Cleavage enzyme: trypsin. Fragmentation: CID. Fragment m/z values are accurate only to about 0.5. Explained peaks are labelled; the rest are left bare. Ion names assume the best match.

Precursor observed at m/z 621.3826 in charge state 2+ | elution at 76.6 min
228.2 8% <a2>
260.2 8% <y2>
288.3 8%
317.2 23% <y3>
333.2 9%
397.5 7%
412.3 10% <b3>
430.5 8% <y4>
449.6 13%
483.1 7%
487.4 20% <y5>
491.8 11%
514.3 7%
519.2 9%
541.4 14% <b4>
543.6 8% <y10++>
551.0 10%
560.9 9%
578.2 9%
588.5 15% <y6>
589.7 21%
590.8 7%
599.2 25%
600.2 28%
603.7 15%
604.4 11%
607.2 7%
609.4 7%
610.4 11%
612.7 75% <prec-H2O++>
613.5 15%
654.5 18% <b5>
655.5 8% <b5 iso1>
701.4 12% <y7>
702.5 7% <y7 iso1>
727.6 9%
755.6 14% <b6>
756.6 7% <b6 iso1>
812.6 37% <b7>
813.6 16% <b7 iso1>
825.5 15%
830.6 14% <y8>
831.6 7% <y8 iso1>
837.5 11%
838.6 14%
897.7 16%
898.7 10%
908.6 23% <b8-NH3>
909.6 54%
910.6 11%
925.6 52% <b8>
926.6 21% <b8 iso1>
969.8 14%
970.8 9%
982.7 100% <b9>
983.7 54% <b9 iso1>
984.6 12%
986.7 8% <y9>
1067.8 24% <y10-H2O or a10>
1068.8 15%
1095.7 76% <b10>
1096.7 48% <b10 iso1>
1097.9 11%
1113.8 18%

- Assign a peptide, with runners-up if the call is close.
  [+57.0215]-VVREITGLGLK
P(correct): 85%

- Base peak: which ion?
  The peak at m/z 982.7 is b9: the first 9 residues (VVREITGLG), charge 1+.